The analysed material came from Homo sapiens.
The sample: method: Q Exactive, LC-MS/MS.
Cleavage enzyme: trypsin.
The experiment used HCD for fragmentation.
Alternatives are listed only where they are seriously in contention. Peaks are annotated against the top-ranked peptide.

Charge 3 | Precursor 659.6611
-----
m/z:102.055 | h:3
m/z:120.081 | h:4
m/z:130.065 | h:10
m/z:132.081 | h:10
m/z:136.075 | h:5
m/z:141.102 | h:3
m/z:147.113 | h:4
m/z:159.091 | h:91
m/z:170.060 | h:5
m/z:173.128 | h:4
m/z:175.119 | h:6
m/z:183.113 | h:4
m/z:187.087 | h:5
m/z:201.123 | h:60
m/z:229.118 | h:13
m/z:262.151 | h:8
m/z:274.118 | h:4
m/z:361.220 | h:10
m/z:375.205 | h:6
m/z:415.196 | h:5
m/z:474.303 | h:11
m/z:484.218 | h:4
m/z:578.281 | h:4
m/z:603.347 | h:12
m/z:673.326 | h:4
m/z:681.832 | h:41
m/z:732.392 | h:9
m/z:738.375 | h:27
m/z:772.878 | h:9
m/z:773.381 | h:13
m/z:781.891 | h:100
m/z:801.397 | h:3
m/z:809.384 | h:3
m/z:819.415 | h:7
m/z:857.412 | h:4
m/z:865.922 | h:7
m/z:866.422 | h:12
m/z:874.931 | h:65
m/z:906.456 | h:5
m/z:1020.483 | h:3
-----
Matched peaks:
- 175.119: y1
- 262.151: y2
- 361.220: y3
- 474.303: y4
- 603.347: y5
- 732.392: y6
- 819.415: y7
- 906.456: y8
- 1020.483: y9
- 681.832: y12²⁺
- 738.375: y13²⁺
- 781.891: y14²⁺
- 874.931: y15²⁺
- 229.118: b2
- 415.196: b3
- 673.326: y12-NH3²⁺
- 772.878: y14-H2O²⁺
- 773.381: y14-NH3²⁺
- 865.922: y15-H2O²⁺
- 866.422: y15-NH3²⁺
- 484.218: b4-H2O
- 201.123: a2
- 274.118: internal-WS
- 102.055: imm E
- 159.091: imm W
Potential peptides:
1. DLWSLGRENSSEELVSR (0.99)
Calculated monoisotopic mass: 1975.9599 Da; Precursor error: +0.8 ppm; Cleavages seen: 13 of 16; Protein match: ATP-binding cassette sub-family C member 6 (ABCC6, O95255); Location: 235-251; Observed mass: 1975.961 Da; Residues the ladder does not order: D1-L2, G6-E8